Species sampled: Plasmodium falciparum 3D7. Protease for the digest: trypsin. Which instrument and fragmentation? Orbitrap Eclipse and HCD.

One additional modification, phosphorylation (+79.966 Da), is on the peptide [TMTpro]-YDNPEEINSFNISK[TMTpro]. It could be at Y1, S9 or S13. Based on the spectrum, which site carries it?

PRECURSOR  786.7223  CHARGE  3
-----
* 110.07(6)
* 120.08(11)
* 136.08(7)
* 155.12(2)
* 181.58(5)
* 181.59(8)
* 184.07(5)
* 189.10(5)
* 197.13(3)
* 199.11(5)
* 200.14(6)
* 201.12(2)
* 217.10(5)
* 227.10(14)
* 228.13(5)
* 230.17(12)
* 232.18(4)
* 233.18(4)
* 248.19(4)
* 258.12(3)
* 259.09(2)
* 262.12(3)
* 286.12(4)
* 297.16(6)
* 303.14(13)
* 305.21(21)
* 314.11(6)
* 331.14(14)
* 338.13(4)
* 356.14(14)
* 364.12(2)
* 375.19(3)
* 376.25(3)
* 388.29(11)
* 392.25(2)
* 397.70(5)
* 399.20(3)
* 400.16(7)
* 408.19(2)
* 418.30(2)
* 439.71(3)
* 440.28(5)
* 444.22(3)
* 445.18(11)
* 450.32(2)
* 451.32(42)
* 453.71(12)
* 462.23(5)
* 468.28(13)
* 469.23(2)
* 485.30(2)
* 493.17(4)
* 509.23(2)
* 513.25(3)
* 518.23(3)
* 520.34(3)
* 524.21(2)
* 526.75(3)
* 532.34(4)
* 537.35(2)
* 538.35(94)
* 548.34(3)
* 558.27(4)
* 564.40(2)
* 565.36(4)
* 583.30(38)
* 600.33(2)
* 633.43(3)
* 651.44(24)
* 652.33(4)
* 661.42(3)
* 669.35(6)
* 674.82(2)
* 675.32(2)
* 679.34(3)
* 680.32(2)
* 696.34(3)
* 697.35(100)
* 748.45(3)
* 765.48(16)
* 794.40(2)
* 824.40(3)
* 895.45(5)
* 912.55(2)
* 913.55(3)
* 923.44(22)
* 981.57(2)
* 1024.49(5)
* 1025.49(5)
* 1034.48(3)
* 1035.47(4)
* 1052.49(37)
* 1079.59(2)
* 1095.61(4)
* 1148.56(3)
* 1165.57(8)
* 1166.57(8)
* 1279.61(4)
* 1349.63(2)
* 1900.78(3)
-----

Putting the modification on S9 matches y2 at 538.35, y3 at 651.44 and y4 at 765.48; putting it on S13 does not. S9 accounts for b2 at 583.30, b3 at 697.35 and b6 at 1052.49, which Y1 cannot do. Modified at S9: [TMTpro]-YDNPEEINS[Phospho]FNISK[TMTpro].

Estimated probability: 99%
Fragment ions: imm. F (120.08), imm. Y (136.08), internal-PE-CO (199.11), internal-IN-CO (200.14), internal-IS (201.12), internal-PE (227.10), internal-IN (228.13), internal-EE (259.09), internal-FN (262.12), cleaved tag (305.21), internal-PEE-H2O (338.13), internal-PEE (356.14), a1 (440.28), y1 (451.32), b1 (468.28), internal-PEEI (469.23), y2-H2O (520.34), y2 (538.35), b2 (583.30), y3-H2O (633.43), y3 (651.44), a3 (669.35), b3-H2O (679.34), b3-NH3 (680.32), b3 (697.35), y4-NH3 (748.45), y4 (765.48), b4 (794.40), a5 (895.45), y5 (912.55), b5 (923.44), y6-H3PO4 (981.57), a6 (1024.49), a6 M+1 (1025.49), b6-H2O (1034.48), b6-NH3 (1035.47), b6 (1052.49), y7-H3PO4 (1095.61), b7 (1165.57), b7 M+1 (1166.57), b8 (1279.61)